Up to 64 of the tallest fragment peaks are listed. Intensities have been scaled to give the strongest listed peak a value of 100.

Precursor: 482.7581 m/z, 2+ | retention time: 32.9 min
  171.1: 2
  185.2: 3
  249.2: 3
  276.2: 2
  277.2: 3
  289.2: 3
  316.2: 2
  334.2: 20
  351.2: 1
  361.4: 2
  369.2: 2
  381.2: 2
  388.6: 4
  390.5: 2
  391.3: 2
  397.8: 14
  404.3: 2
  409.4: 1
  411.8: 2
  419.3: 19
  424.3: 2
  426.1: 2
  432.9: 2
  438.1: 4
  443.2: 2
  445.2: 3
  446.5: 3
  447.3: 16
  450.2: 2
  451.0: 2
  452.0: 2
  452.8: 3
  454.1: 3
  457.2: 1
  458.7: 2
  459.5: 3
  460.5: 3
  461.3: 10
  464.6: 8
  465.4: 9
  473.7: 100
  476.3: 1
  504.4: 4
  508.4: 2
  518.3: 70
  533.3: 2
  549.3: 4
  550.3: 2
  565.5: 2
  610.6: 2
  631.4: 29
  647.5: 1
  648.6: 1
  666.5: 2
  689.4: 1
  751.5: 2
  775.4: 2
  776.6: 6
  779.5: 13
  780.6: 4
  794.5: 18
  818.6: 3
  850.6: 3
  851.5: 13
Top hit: LGYIGGQEK (0.99)
Chemical formula: C43H69N11O14; Precursor error: -0.9 ppm; Observed mass: 963.502 Da; Order not fixed by the main ion series: G6-Q7
Interpreted peaks:
171.1 → b2
276.2 → y2
316.2 → b3-H2O
334.2 → b3
397.8 → y7++
419.3 → a4
447.3 → b4
461.3 → y4
473.7 → precursor-H2O++
504.4 → b5
518.3 → y5
631.4 → y6
794.5 → y7
818.6 → b8
851.5 → y8

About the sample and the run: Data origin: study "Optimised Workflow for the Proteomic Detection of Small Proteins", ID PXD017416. The sample comes from Bacillus subtilis subsp. subtilis str. 168. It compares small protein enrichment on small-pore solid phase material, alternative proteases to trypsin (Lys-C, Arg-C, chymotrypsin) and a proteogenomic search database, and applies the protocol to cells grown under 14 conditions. Conditions of this sample: strain: 168 trp+; material: cells; extract: trypsin digest; method: LTQ Orbitrap Elite, CID. Peptides were produced with trypsin as the protease. Fragmentation was done with CID. MS2 resolution: low (0.5 m/z tolerance).